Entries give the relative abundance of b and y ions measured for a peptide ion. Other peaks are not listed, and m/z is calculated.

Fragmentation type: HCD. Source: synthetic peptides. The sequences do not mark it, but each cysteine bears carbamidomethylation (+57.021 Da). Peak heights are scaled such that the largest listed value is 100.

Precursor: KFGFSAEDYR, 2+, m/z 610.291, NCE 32
338.182 = 100 "y2",
944.411 = 60 "y8",
1091.479 = 46 "y9",
882.399 = 19 "b8",
740.321 = 19 "y6",
887.389 = 8 "y7",
175.119 = 8 "y1",
276.171 = 7 "b2",
653.289 = 6 "y5",
453.209 = 5 "y3",
582.252 = 3 "y4",
480.261 = 3 "b4",
333.192 = 2 "b3",
767.372 = 2 "b7",
638.330 = 1 "b6",
567.293 = 1 "b5",
1045.463 = 1 "b9",
546.243 = 1 "y9²⁺",
444.198 = 1 "y7²⁺"

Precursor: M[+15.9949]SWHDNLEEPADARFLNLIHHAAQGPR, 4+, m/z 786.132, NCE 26
567.653 = 100 "y15³⁺",
368.696 = 74 "y7²⁺",
437.226 = 69 "y8²⁺",
736.385 = 59 "y7",
599.326 = 58 "y6",
662.026 = 43 "y18³⁺",
873.444 = 36 "y8",
528.289 = 33 "y5",
907.792 = 24 "y24³⁺",
1078.497 = 21 "b18²⁺",
705.040 = 19 "y19³⁺",
175.119 = 19 "y1",
848.401 = 18 "b21³⁺",
421.154 = 18 "b3",
862.105 = 17 "y23³⁺",
1021.955 = 17 "b17²⁺",
1158.452 = 16 "b9",
802.715 = 15 "b20³⁺",
1135.039 = 14 "b19²⁺",
992.535 = 14 "y18²⁺",
823.763 = 12 "y22³⁺",
1203.568 = 11 "b20²⁺",
1441.569 = 10 "b12",
558.213 = 10 "b4",
748.054 = 9 "y20³⁺",
673.240 = 8 "b5",
235.075 = 6 "b2",
579.730 = 6 "b9²⁺",
329.193 = 6 "y3",
457.252 = 6 "y4",
493.768 = 5 "y9²⁺"

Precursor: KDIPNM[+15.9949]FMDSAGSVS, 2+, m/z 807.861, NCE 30
357.213 = 100 "b3",
205.118 = 29 "y2",
598.260 = 27 "b10²⁺",
662.289 = 21 "b12²⁺",
993.453 = 21 "b8",
862.413 = 20 "b7",
1195.512 = 18 "b10",
715.344 = 17 "b6",
244.129 = 16 "b2",
1108.480 = 16 "b9",
1266.549 = 14 "b11",
705.805 = 10 "b13²⁺",
633.778 = 9 "b11²⁺",
1410.603 = 7 "b13",
1258.508 = 7 "y12",
554.744 = 6 "b9²⁺",
755.339 = 6 "b14²⁺",
106.050 = 3 "y1"

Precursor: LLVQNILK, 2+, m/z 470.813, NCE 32
714.451 = 100 "y6",
227.175 = 36 "b2",
827.535 = 27 "y7",
615.382 = 26 "y5",
487.324 = 15 "y4",
260.197 = 8 "y2",
568.345 = 8 "b5",
147.113 = 8 "y1",
373.281 = 5 "y3",
357.729 = 3 "y6²⁺",
681.429 = 2 "b6",
326.244 = 1 "b3",
414.271 = 1 "y7²⁺",
454.302 = 1 "b4",
308.195 = 1 "y5²⁺"

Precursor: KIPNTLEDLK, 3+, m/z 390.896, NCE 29
260.197 = 100 "y2",
147.113 = 77 "y1",
504.266 = 69 "y4",
242.186 = 30 "b2",
617.350 = 23 "y5",
375.224 = 18 "y3",
554.330 = 13 "b5",
453.282 = 12 "b4",
339.239 = 3 "b3"

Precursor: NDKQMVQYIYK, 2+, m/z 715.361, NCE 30
310.176 = 100 "y2",
944.491 = 65 "y7",
1072.550 = 54 "y8",
600.826 = 51 "y9²⁺",
147.113 = 35 "y1",
486.231 = 29 "b4",
813.451 = 28 "y6",
423.260 = 14 "y3",
658.339 = 13 "y10²⁺",
714.382 = 13 "y5",
716.340 = 11 "b6",
1007.461 = 10 "b8",
1120.546 = 10 "b9",
844.398 = 10 "b7",
586.324 = 9 "y4",
358.172 = 8 "b3",
1283.609 = 7 "b10"

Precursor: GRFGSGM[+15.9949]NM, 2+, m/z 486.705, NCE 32
562.273 = 100 "b6",
709.309 = 82 "b7",
150.058 = 60 "y1",
823.352 = 40 "b8",
505.252 = 27 "b5",
264.101 = 25 "y2",
355.158 = 22 "b7²⁺",
214.130 = 18 "b2",
418.220 = 16 "b4",
361.198 = 6 "b3",
281.640 = 3 "b6²⁺"

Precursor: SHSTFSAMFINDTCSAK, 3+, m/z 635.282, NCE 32
795.330 = 100 "y7",
718.315 = 55 "b7",
849.356 = 53 "b8",
908.414 = 43 "y8",
566.260 = 29 "y5",
681.287 = 29 "y6",
996.424 = 26 "b9",
1055.483 = 22 "y9",
465.213 = 15 "y4",
225.098 = 14 "b2",
305.182 = 12 "y3",
647.278 = 8 "b6",
147.113 = 7 "y1",
560.246 = 7 "b5",
359.661 = 5 "b7²⁺",
218.150 = 5 "y2",
454.711 = 4 "y8²⁺",
413.178 = 3 "b4",
312.130 = 3 "b3",
528.245 = 3 "y9²⁺",
720.317 = 2 "b13²⁺",
1186.523 = 2 "y10",
425.182 = 2 "b8²⁺"